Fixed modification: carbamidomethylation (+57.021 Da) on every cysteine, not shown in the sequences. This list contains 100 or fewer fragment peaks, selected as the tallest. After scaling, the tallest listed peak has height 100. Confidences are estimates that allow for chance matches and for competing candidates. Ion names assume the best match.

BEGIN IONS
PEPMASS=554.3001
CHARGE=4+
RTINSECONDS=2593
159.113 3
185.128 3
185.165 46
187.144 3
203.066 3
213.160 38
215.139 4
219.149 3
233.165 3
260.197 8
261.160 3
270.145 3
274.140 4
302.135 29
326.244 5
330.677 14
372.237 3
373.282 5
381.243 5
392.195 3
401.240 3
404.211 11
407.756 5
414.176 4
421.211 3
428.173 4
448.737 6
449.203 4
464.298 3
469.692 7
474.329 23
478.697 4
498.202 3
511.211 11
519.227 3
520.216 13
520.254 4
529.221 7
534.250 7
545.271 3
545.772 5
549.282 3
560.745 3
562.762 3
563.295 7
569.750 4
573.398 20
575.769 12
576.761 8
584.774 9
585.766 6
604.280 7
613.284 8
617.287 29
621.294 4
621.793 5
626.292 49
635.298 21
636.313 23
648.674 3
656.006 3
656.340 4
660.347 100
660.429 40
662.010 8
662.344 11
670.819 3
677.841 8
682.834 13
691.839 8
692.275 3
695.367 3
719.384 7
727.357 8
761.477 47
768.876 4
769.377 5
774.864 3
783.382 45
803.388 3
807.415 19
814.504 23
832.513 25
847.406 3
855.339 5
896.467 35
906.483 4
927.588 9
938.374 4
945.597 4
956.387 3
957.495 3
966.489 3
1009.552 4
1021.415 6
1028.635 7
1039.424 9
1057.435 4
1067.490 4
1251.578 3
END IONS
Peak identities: 626.292 b12-H2O^2+; 761.477 y7; 185.165 a2; 660.429 y6; 213.160 b2; 832.513 y8; 474.329 y4; 814.504 y8-H2O; 635.298 b12^2+; 573.398 y5; 682.834 b13-H2O^2+; 575.769 b11-H2O^2+; 927.588 y9-H2O; 584.774 b11^2+; 727.357 b14^2+; 260.197 y2; 691.839 b13^2+; 534.250 b10^2+; 1028.635 y10-H2O; 407.756 y8-H2O^2+; 769.377 b15-H2O^2+ M+1; 373.282 y3; 381.243 y7^2+; 768.876 b15-H2O^2+; 945.597 y9; 1067.490 b10; 215.139 int TL; 187.144 y3^2+; 464.298 y9-H2O^2+; 185.128 int LA; 847.406 b8; 1251.578 b12-H2O; 372.237 y7-H2O^2+; 401.240 int SVTL
ID: IVASSHDHGYTTLATSVTLLK, probability 99%
Calculated monoisotopic mass: 2213.1692 Da | Mass error: +0.9 ppm | Bond coverage: 12 of 20 | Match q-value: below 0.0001 | Protein's organism: Homo sapiens | Precursor neutral mass: 2213.171 Da | Order taken from the database: I1-V2, A3-H8, G9-Y10, L20-K21
Probably co-isolated: SDVFPGPSFR (2+), giving 203.066 b2; 302.135 b3; 449.203 b4; 563.295 y5; 660.347 y6; 807.415 y7; 906.483 y8

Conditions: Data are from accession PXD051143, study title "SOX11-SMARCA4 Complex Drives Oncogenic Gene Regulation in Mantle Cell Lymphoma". Biological source: Homo sapiens. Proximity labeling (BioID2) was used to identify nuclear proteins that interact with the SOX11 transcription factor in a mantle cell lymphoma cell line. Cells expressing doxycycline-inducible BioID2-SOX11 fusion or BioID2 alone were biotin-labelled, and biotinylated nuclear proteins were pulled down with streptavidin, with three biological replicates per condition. Digestion was done with trypsin. The measurements used Orbitrap Fusion Lumos as the mass spectrometer and HCD for fragmentation.